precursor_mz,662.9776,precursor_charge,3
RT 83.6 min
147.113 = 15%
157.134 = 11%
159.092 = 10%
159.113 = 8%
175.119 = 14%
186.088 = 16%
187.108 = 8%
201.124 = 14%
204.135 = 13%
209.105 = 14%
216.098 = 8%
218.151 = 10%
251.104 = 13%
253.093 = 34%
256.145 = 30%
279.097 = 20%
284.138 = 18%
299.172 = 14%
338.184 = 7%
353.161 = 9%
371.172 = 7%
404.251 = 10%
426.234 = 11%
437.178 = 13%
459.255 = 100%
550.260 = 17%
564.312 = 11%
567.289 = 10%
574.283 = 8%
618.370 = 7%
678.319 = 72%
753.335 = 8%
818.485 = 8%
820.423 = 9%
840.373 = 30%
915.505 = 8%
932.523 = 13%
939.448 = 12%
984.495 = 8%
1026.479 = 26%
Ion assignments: none
Best hit: not identified

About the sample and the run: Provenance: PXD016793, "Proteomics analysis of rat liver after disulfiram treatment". The sample was prepared from Rattus norvegicus. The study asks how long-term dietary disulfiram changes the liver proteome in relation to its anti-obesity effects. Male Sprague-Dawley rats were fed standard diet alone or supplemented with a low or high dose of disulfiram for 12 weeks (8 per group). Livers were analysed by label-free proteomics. Experimental condition: strain: Sprague-Dawley; material: liver; treatment: none (standard diet alone); dose: 0 mg/kg body weight; medium: standard diet; time: 12 weeks. Enzymatic digestion was performed using trypsin. Acquisition: HCD on Q Exactive.